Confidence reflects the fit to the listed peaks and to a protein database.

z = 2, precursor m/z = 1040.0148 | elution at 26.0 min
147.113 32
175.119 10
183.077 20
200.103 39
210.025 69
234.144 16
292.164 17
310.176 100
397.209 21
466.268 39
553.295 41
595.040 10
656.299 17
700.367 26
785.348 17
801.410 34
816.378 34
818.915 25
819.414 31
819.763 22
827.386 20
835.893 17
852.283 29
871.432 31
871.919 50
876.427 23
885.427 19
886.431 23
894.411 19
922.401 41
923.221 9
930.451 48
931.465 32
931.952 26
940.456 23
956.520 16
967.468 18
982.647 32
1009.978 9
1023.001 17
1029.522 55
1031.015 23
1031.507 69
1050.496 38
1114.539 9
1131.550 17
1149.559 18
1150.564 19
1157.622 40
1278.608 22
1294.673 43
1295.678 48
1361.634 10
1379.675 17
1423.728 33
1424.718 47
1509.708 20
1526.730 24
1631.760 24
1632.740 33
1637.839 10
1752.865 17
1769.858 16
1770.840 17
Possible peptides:
1. AQQN[Deamidated]NVEHKVETFSGVYK (confidence 0.50)
2. AQQNN[Deamidated]VEHKVETFSGVYK (confidence 0.45)
The doubt is over which residue is modified.
Protein match: Small ribosomal subunit protein eS7 (RPS7, P62081); Location: 161-178; Neutral mass: 2078.015 Da
Fragment ions (best match): y1 = 147.113, y2 = 310.176, y4 = 466.268, y5 = 553.295, y6 = 700.367, y7 = 801.410, y8 = 930.451, y9 = 1029.522, y10 = 1157.622, y11 = 1294.673, y12 = 1423.728, y14 2+ = 818.915, y15 2+ = 876.427, y16 2+ = 940.456, b2 = 200.103, b6 = 656.299, b7 = 785.348, b8 = 922.401, b9 = 1050.496, b10 = 1149.559, b11 = 1278.608, b12 = 1379.675, b13 = 1526.730, b15 2+ = 835.893, b16 = 1769.858, b16 2+ = 885.427, y2-H2O = 292.164, y16-H2O 2+ = 931.465, y16-NH3 2+ = 931.952, b2-NH3 = 183.077, b10-H2O = 1131.550, b12-H2O = 1361.634, b13-NH3 = 1509.708, b15-NH3 2+ = 827.386, a8 = 894.411, parent-H2O 2+ = 1031.015, parent-NH3 2+ = 1031.507, y14 2+ isotope = 819.414, b10 isotope = 1150.564, y11 isotope = 1295.678

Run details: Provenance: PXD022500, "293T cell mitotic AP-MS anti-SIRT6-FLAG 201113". Taxon: Homo sapiens. Sample details: strain: HEK293T; material: cells; treatment: paclitaxel (mitotic arrest); time: mitosis; medium: DMEM with 10% fetal bovine serum; extract: anti-FLAG immunoprecipitation, in-gel digest. Peptides were produced with trypsin as the protease. Spectra from Q Exactive HF, fragmentation method HCD.